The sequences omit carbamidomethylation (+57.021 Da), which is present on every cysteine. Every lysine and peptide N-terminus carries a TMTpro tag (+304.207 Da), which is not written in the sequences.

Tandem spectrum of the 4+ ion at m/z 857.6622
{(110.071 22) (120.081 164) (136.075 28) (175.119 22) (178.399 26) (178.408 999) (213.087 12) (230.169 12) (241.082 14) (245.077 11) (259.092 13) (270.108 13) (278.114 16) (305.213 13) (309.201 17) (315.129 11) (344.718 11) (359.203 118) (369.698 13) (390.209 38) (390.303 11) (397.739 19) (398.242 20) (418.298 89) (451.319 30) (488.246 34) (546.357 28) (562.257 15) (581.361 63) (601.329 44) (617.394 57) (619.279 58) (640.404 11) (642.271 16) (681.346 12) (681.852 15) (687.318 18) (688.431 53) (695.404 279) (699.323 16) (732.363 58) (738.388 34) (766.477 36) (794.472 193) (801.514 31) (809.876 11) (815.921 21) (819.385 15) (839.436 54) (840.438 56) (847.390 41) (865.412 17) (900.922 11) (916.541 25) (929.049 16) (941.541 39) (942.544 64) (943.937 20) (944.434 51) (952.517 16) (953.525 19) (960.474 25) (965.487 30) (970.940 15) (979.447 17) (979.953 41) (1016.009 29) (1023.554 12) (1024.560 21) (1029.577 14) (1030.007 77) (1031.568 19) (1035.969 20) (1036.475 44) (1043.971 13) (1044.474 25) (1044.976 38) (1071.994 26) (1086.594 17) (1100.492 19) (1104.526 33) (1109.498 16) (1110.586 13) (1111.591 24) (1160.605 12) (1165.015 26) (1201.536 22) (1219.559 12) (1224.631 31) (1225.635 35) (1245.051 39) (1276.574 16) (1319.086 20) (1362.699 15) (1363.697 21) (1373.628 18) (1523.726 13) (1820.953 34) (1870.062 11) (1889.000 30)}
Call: LYNVFSGQEEASYNCHNSAITHLEPSR
Probability correct: 99%
Other possibilities: none
Formula: C142[13C]7H224N40[15N]2O49S
Calculated mass: 3426.6224 Da
Bond coverage: 16 of 26
Measured neutral mass: 3426.620 Da
Fragment matches: imm H 110.071, imm F 120.081, imm Y 136.075, y1 175.119, tag ion 305.213, int GQE 315.129, y3 359.203, y6++ 369.698, a1 390.303, b1 418.298, y4 488.246, b2 581.361, y5 601.329, y12++ 681.346, y12++ 13C 681.852, b3 695.404, y6 738.388, a4 766.477, b4 794.472, y14-NH3++ 809.876, y7 839.436, y7 13C 840.438, b5 941.541, y8 952.517, y8 13C 953.525, y9 1023.554, y10 1110.586, y11 1224.631, y11 13C 1225.635

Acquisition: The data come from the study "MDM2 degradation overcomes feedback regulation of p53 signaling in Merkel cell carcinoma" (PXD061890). Sample: Homo sapiens. enzyme=trypsin. MS/MS on Orbitrap Fusion Lumos, fragmentation by HCD.